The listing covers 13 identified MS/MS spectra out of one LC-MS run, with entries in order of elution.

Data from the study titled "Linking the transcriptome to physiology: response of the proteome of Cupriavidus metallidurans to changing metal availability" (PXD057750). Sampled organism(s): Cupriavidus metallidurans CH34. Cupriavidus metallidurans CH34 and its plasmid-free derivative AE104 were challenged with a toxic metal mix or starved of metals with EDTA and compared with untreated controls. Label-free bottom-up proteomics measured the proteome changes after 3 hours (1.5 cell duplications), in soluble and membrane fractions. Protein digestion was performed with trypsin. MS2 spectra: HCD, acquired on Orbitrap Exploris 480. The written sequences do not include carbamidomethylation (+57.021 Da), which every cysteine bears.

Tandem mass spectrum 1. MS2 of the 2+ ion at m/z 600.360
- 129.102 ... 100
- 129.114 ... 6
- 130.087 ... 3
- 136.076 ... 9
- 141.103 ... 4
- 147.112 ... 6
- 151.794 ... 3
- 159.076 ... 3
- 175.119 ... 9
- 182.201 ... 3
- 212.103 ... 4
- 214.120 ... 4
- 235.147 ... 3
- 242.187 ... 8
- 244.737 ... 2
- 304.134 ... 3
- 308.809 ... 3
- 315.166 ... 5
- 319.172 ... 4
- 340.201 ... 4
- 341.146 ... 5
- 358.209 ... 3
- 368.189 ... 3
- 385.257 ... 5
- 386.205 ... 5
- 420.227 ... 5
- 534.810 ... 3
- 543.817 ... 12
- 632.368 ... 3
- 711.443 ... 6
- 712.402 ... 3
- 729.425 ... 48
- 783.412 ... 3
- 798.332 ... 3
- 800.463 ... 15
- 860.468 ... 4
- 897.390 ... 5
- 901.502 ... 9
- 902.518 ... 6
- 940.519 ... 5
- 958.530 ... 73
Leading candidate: LKGTAPVLTSGR, 99%
Monoisotopic mass: 1198.7034 Da
Cleavages seen: 8 of 11
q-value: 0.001
Neutral mass: 1198.705 Da
Ions assigned:
129.114 Imm-R
159.076 int(GT)
175.119 y1
242.187 b2
319.172 y3
358.209 int(KGTA)
534.810 y11-18(2+)
543.817 y11(2+)
632.368 y6
712.402 y7-17
729.425 y7
800.463 y8
901.502 y9
940.519 y10-18
958.530 y10

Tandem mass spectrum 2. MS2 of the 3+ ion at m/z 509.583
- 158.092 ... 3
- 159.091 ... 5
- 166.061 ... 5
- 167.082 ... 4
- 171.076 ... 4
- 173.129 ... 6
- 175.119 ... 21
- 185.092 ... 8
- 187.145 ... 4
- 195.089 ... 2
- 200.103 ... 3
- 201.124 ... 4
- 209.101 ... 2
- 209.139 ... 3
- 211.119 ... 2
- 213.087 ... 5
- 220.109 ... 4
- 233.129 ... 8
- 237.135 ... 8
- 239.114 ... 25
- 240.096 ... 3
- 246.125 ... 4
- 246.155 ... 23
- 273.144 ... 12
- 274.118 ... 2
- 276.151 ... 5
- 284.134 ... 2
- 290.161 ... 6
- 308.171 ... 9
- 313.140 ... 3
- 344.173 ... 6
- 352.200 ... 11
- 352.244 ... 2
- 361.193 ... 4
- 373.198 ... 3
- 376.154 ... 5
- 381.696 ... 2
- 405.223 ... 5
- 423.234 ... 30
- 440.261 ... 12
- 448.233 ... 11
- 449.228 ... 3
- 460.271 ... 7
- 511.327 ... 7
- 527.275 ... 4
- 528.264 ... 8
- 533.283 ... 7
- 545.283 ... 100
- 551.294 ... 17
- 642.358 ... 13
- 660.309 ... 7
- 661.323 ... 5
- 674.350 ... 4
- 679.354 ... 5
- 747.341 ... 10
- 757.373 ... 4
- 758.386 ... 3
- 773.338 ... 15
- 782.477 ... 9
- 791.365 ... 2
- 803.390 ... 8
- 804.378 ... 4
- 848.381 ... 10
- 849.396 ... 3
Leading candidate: HTLAQQTSDPSWR, 99%
Monoisotopic mass: 1525.7274 Da
Cleavages seen: 11 of 12
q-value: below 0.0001
Neutral mass: 1525.727 Da
Ions assigned:
158.092 y1-17
159.091 Imm-W
167.082 int(PS-18)
175.119 y1
185.092 int(PS)
200.103 int(AQ)
211.119 a2
213.087 int(DP)
239.114 b2
246.125 int(SW-28)
273.144 y4(2+)
274.118 int(SW)
276.151 b5(2+)
344.173 y2-17
352.200 b3
361.193 y2
381.696 b7-18(2+)
405.223 b4-18
423.234 b4
448.233 y3
527.275 y4-18
528.264 y4-17
533.283 b5-18
545.283 y4
551.294 b5
660.309 y5
679.354 b6
747.341 y6
848.381 y7

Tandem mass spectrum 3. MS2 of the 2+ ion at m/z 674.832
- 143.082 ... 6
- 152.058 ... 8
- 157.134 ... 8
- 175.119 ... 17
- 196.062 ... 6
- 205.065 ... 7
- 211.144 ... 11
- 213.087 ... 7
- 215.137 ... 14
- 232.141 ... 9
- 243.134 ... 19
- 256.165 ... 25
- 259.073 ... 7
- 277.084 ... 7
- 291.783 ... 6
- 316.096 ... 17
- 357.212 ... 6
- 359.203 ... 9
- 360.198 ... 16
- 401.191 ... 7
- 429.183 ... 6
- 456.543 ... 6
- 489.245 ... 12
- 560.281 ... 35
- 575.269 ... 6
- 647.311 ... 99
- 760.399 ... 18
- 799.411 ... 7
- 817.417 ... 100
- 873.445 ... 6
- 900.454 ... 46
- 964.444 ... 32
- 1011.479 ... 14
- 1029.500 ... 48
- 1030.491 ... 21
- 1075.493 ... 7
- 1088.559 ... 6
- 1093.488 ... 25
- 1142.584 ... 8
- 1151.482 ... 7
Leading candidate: AAIEM(+15.99)GLSAEQGR, 99%
Monoisotopic mass: 1347.6453 Da
Cleavages seen: 11 of 12
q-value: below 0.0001
Neutral mass: 1347.649 Da
Ions assigned:
143.082 b2
175.119 y1
205.065 int(M(+15.99)G)
232.141 y2
243.134 int(IE)
256.165 b3
259.073 int(EM(+15.99)-18)
277.084 int(EM(+15.99))
360.198 y3
489.245 y4
560.281 y5
647.311 y6
760.399 y7
799.411 y8-18
817.417 y8
900.454 y9-64
964.444 y9
1029.500 y10-64
1075.493 y10-18
1093.488 y10
1142.584 y11-64

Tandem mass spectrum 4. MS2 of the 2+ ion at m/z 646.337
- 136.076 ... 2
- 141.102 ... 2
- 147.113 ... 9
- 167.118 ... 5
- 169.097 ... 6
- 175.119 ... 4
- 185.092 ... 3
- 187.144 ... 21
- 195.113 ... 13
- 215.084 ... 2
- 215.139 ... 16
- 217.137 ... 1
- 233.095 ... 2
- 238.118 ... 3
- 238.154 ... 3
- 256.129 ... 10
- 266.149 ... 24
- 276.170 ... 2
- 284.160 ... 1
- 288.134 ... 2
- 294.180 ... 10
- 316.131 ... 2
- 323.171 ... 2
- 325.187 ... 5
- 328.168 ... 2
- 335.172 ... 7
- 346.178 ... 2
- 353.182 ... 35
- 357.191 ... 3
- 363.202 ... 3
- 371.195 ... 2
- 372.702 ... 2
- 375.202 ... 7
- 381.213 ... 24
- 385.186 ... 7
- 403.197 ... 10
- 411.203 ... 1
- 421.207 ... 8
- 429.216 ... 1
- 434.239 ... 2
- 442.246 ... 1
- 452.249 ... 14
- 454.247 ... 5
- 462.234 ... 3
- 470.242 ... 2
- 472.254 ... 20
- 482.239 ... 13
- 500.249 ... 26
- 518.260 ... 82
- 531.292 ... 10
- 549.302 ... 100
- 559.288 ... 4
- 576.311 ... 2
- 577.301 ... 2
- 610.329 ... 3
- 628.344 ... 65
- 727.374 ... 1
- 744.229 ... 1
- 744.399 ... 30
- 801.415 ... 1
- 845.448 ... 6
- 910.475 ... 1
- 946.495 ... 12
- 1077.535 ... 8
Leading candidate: TLMTTPATSAAAR, 99%
Monoisotopic mass: 1290.6602 Da
Cleavages seen: 6 of 12
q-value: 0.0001
Neutral mass: 1290.659 Da
Ions assigned:
175.119 y1
187.144 a2
215.139 b2
328.168 b3-18
346.178 b3
372.702 y8(2+)
429.216 b4-18
559.288 y6-17
576.311 y6
727.374 y8-17
744.399 y8
845.448 y9
946.495 y10
1077.535 y11

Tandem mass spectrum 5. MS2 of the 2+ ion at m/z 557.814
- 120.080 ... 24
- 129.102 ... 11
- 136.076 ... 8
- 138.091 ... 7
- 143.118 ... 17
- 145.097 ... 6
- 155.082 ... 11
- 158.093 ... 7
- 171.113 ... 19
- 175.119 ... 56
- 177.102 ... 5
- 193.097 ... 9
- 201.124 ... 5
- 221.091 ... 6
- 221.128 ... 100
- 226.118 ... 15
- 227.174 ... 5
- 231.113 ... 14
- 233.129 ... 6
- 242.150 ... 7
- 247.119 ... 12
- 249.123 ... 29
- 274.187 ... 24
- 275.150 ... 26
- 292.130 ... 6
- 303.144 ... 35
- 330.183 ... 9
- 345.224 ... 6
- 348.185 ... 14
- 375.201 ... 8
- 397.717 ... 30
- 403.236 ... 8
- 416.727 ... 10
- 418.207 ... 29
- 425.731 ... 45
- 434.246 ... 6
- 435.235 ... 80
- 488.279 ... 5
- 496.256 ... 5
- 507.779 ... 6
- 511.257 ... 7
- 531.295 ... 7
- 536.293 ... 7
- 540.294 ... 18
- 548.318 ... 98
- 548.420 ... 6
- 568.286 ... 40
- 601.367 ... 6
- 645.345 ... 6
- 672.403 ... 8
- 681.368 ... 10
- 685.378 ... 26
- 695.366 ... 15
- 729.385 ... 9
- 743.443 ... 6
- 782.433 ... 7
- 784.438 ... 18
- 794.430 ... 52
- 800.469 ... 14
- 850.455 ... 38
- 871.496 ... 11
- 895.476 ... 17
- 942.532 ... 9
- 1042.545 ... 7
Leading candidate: ATAAGAALVDVR, 99%
Monoisotopic mass: 1113.6142 Da
Cleavages seen: 9 of 11
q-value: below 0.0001
Neutral mass: 1113.613 Da
Ions assigned:
145.097 a2
155.082 b2-18
158.093 y1-17
175.119 y1
226.118 b3-18
274.187 y2
488.279 y4
496.256 b7-18
601.367 y5
672.403 y6
743.443 y7
800.469 y8
871.496 y9
942.532 y10

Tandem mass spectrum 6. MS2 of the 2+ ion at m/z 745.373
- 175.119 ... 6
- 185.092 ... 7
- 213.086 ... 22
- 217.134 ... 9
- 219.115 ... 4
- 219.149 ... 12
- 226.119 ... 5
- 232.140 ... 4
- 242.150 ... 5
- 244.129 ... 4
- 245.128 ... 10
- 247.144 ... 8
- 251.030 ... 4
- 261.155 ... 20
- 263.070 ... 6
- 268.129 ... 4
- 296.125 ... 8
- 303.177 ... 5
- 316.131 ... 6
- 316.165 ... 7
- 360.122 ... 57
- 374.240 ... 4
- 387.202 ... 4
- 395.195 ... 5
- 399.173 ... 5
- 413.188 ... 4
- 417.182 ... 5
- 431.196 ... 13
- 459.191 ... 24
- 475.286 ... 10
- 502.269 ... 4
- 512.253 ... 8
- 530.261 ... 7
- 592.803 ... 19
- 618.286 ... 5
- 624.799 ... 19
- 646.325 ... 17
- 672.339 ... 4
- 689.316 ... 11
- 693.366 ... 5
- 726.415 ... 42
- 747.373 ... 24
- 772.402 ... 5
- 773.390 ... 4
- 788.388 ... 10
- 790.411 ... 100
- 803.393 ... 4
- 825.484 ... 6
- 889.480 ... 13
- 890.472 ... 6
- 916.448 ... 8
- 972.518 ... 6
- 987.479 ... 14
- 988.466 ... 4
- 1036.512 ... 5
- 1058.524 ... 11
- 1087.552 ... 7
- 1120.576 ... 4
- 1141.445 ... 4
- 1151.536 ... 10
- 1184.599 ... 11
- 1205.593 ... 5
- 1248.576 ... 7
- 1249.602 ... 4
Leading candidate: AGLPDM(+15.99)VPAM(+15.99)TINK, 99%
Monoisotopic mass: 1488.7316 Da
Cleavages seen: 9 of 13
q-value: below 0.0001
Neutral mass: 1488.731 Da
Ions assigned:
242.150 b3
244.129 y2-17
261.155 y2
316.131 int(PAM(+15.99))
360.122 int(PDM(+15.99))
374.240 y3
387.202 y7-17(2+)
417.182 int(PAM(+15.99)T)
459.191 int(PDM(+15.99)V)
475.286 y4
530.261 int(PAM(+15.99)TI)
592.803 y11-64(2+)
624.799 y11(2+)
672.339 y12-18(2+)
693.366 y6
726.415 y7-64
772.402 y7-18
773.390 y7-17
790.411 y7
825.484 y8-64
889.480 y8
972.518 y9-64
1036.512 y9
1151.536 y10
1184.599 y11-64
1248.576 y11

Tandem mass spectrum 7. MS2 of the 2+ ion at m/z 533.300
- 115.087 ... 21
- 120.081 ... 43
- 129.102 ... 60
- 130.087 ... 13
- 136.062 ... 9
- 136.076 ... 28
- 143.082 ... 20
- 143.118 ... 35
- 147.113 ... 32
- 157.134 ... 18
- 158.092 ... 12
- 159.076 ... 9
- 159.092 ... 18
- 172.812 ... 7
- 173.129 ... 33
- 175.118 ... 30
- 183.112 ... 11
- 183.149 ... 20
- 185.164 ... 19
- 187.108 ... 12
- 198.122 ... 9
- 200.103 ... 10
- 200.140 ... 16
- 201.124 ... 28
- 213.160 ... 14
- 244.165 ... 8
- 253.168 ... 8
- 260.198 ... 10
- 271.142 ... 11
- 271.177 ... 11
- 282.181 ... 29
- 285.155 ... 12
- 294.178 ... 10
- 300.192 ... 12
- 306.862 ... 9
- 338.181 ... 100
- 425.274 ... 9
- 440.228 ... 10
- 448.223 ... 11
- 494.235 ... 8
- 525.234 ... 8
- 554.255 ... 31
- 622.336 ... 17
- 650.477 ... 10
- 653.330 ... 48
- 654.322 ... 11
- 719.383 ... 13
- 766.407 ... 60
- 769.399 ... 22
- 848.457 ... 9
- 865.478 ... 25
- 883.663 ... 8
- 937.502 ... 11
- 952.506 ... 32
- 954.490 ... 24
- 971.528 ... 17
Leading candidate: ISVLVTDYR, 99%
Monoisotopic mass: 1064.5866 Da
Cleavages seen: 7 of 8
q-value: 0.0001
Neutral mass: 1064.585 Da
Ions assigned:
136.076 Imm-Y
158.092 y1-17
173.129 a2
175.118 y1
183.112 b2-18
185.164 int(VL-28)
187.108 int(SV)
201.124 b2
213.160 int(VL)
282.181 b3-18
300.192 b3
338.181 y2
554.255 y4
653.330 y5
766.407 y6
848.457 y7-17
865.478 y7
952.506 y8

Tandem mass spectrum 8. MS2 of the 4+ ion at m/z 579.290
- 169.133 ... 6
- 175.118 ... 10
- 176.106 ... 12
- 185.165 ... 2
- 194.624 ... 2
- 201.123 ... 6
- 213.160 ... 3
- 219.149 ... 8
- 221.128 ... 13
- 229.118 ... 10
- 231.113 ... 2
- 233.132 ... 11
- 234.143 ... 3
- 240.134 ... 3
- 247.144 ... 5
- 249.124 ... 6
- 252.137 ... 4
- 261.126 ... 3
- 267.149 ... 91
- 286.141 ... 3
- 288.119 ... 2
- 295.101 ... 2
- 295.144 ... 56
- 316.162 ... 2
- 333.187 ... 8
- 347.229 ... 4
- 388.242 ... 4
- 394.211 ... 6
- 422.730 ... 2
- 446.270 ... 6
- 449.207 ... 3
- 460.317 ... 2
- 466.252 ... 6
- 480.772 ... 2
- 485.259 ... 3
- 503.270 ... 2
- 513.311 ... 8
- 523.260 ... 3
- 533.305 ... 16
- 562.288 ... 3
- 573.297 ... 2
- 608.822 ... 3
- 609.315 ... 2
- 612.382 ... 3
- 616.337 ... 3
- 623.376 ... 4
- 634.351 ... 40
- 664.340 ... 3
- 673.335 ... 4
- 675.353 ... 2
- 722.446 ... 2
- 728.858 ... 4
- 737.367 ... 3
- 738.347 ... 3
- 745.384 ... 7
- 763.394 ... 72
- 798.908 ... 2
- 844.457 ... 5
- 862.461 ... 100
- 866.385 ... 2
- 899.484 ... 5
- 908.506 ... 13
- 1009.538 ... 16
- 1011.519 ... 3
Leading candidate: AWEHDVQVM(+15.99)IEGPGHVPLQR, 90%
Monoisotopic mass: 2313.1324 Da
Cleavages seen: 6 of 19
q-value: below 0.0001
Neutral mass: 2313.131 Da
Ions assigned:
175.118 y1
480.772 y9(2+)
513.311 y4
612.382 y5
675.353 y12(2+)
866.385 b7
Apparently also in the isolation window: FFVETSLGTR (2+), giving b2 295.144, y3 333.187, b3 394.211, y4 446.270, y5 533.305, y6 634.351, y7 763.394, y8 862.461

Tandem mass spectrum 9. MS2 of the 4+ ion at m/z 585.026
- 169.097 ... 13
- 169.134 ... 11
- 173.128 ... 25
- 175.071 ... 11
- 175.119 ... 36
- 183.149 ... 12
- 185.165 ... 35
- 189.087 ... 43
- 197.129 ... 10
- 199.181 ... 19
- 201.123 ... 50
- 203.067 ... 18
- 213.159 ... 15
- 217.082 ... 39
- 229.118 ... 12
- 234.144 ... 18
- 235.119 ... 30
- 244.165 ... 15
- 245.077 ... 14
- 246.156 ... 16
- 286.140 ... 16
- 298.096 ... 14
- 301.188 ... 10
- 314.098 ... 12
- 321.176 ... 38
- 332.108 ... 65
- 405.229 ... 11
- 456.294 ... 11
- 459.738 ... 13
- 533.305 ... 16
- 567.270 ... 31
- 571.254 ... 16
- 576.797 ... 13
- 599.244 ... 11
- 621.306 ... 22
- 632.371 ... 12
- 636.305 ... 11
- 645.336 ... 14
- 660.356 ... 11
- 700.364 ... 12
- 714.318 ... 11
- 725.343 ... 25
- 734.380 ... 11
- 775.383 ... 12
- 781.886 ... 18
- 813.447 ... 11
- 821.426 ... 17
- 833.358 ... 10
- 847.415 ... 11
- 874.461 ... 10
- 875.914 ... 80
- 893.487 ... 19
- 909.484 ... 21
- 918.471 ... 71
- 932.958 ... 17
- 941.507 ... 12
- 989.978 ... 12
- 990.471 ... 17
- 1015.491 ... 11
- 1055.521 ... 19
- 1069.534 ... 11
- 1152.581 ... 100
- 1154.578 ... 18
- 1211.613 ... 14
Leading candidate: AASEDIGMICHPHPSLSEVMR, 99%
Monoisotopic mass: 2336.0712 Da
Cleavages seen: 15 of 20
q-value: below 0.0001
Neutral mass: 2336.075 Da
Ions assigned:
175.119 y1
286.140 int(DIG)
314.098 int(SED-18)
332.108 int(SED)
405.229 y3
459.738 y8(2+)
567.270 y20(4+)
576.797 y10(2+)
621.306 y5
645.336 y11(2+)
725.343 y12(2+)
734.380 y6
781.886 y13(2+)
821.426 y7
847.415 y14(2+)
875.914 y15(2+)
918.471 y8
989.978 y17(2+)
990.471 y17(2+) iso1
1055.521 y9
1152.581 y10

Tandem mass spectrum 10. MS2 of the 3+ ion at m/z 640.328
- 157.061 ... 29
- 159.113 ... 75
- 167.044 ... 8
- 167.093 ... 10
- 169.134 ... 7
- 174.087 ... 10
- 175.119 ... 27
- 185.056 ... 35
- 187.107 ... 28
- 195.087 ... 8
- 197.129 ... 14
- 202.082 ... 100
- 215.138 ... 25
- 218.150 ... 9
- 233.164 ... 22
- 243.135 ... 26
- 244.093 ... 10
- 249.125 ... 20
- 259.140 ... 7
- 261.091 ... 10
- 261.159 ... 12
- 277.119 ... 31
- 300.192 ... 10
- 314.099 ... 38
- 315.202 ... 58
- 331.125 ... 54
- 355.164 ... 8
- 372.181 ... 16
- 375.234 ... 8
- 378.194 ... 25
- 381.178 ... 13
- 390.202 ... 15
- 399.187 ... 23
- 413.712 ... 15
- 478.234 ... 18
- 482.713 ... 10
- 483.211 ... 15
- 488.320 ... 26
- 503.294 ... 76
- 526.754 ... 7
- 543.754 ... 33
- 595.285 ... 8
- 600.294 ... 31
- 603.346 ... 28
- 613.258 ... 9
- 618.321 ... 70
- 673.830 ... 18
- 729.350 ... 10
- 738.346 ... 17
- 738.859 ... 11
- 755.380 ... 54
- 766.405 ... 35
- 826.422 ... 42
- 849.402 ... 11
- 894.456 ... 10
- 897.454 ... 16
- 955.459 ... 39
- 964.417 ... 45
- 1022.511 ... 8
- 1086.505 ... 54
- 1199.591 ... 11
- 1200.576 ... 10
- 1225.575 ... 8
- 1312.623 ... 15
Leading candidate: SVLLGHSAEQMYDLVTR, 99%
Monoisotopic mass: 1917.9618 Da
Cleavages seen: 11 of 16
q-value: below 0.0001
Neutral mass: 1917.962 Da
Ions assigned:
159.113 a2
175.119 y1
187.107 b2
259.140 y2-17
300.192 b3
375.234 y3
488.320 y4
603.346 y5
766.405 y6
894.456 b9
897.454 y7
1022.511 b10
1225.575 y10
1312.623 y11

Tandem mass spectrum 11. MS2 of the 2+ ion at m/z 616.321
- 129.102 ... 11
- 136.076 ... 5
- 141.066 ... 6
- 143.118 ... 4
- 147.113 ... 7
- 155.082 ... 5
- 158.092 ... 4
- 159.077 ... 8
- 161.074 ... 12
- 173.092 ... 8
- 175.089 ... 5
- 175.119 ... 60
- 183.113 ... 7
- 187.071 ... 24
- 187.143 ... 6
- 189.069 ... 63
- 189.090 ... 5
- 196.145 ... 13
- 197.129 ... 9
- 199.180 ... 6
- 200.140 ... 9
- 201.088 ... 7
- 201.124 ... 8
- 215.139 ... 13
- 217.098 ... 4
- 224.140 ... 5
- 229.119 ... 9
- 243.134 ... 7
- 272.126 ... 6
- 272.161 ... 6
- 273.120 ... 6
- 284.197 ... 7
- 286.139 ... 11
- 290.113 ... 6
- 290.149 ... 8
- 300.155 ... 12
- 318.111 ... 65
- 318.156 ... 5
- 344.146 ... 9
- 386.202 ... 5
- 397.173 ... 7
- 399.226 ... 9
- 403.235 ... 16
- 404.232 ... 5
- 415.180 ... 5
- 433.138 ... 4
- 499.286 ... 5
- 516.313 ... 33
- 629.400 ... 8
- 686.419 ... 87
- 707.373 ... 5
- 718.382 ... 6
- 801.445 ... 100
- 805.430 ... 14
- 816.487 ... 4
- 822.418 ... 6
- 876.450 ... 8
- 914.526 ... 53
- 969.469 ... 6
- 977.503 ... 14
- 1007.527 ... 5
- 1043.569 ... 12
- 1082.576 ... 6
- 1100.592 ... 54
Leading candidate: MGELDGLLLDR, 99%
Monoisotopic mass: 1230.6278 Da
Cleavages seen: 9 of 10
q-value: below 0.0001
Neutral mass: 1230.627 Da
Ions assigned:
158.092 y1-17
159.077 int(GE-28)
161.074 a2
175.119 y1
187.071 int(GE)
189.069 b2
201.124 int(LD-28)
215.139 int(EL-28)
229.119 int(LD)
243.134 int(EL)
273.120 y2-17
284.197 int(GLL)
286.139 int(LDG)
290.113 a3
290.149 y2
300.155 int(GEL)
318.111 b3
386.202 y3-17
399.226 int(LDGL)
415.180 int(GELD)
499.286 y4-17
516.313 y4
629.400 y5
686.419 y6
801.445 y7
914.526 y8
1043.569 y9
1082.576 y10-18
1100.592 y10

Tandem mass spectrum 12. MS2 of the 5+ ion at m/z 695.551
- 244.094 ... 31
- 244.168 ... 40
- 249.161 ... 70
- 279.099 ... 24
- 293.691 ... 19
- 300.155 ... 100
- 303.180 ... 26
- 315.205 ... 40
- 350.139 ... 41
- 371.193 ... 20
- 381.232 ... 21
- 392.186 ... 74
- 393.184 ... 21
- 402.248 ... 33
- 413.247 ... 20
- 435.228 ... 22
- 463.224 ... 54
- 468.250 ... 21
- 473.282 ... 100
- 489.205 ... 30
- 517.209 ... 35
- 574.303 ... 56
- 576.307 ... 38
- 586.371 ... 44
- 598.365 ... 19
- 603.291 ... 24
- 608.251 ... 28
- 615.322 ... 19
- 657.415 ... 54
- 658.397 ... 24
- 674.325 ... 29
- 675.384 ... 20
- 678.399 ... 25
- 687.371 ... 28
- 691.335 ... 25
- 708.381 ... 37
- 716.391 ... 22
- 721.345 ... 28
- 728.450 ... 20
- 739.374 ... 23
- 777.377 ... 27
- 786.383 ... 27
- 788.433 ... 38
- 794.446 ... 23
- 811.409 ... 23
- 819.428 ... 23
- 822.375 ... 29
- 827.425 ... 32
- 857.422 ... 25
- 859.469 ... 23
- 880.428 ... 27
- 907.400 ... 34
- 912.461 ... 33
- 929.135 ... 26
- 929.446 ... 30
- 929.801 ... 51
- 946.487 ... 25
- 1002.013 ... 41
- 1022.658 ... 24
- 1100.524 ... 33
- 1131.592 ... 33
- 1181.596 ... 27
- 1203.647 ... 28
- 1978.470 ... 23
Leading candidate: IYDAIIGGSGFFQHGHTYIGHATACAAALAVQR, 90%
Monoisotopic mass: 3472.7099 Da
Cleavages seen: 11 of 32
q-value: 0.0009
Neutral mass: 3472.719 Da
Ions assigned:
249.161 a2
293.691 y5(2+)
303.180 y2
350.139 int(YDA)
392.186 b3
402.248 y3
435.228 a4
463.224 b4
473.282 y4
576.307 b5
586.371 y5
657.415 y6
728.450 y7
929.135 y27(3+)
1131.592 y11
1181.596 y22-18(2+)

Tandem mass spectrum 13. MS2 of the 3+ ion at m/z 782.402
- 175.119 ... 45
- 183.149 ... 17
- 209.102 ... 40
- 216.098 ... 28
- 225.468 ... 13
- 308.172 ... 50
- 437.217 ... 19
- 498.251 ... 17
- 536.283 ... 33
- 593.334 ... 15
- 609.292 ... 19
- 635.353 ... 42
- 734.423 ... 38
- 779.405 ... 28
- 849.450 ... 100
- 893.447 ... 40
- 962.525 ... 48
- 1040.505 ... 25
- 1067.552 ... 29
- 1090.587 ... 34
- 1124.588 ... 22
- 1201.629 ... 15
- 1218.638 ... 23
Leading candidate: AHVVDSLGNFSQQIDVVVFDR, 99%
Monoisotopic mass: 2344.1812 Da
Cleavages seen: 15 of 20
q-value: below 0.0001
Neutral mass: 2344.184 Da
Ions assigned:
175.119 y1
209.102 b2
216.098 int(SQ)
308.172 b3
437.217 y3
536.283 y4
609.292 b6
635.353 y5
734.423 y6
779.405 b8
849.450 y7
893.447 b9
962.525 y8
1040.505 b10
1090.587 y9
1201.629 y10-17
1218.638 y10